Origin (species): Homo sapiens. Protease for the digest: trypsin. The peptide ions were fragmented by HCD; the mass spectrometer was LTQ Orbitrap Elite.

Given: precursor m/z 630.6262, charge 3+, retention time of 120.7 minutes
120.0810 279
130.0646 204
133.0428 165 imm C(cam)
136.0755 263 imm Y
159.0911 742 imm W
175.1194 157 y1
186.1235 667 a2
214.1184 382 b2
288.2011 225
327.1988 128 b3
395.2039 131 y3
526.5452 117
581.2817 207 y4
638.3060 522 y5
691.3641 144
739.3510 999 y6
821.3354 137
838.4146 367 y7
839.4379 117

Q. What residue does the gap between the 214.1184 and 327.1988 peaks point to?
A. For a gap of 113.0804, the match is leucine or isoleucine (L/I), with residue mass 113.0841.

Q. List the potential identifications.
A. NVIYTDC(+57.02)WVTGWGYR
Confidence: 0.99
Alternative assignments: n/a

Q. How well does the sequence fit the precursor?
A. From the calculated m/z, 630.6262, an error of +0.1 ppm follows.

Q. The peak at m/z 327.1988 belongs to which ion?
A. The peak at m/z 327.1988 is b3: the first 3 residues (NVI), charge 1+.

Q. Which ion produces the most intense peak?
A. The identity of the m/z 739.3510 peak is y6: the last 6 residues (TGWGYR), charge 1+.

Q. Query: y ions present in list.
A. y1, y3, y4, y5, y6 and y7.